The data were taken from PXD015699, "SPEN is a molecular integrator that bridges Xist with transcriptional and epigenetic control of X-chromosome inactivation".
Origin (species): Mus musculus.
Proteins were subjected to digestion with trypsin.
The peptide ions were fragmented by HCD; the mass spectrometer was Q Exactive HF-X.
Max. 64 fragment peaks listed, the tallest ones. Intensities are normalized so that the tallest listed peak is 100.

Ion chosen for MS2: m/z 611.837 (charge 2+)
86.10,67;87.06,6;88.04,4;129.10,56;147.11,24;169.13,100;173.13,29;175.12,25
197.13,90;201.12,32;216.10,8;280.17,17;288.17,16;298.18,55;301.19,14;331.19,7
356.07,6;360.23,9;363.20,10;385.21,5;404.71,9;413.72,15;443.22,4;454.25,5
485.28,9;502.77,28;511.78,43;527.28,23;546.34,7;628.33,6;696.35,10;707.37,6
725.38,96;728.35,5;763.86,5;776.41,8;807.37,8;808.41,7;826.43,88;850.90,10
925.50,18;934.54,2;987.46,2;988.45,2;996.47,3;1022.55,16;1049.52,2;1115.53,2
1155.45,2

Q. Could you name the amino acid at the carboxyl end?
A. Residue: lysine (K).

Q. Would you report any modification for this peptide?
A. No modifications to list.

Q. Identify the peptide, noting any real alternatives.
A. {"LSPVTPTPEGPK": 0.99}

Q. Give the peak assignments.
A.
  86.10 Imm-L/I
  129.10 y1-18
  147.11 y1
  169.13 internal-PV-28
  173.13 a2
  197.13 internal-PV
  201.12 b2
  280.17 b3-18
  298.18 b3
  301.19 y3
  363.20 y7^2+
  385.21 internal-SPVT
  404.71 y8-18^2+
  413.72 y8^2+
  454.25 y9-18^2+
  502.77 y10-18^2+
  511.78 y10^2+
  527.28 y5
  628.33 y6
  707.37 y7-18
  725.38 y7
  826.43 y8
  925.50 y9
  1022.55 y10

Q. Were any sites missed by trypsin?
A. No missed sites.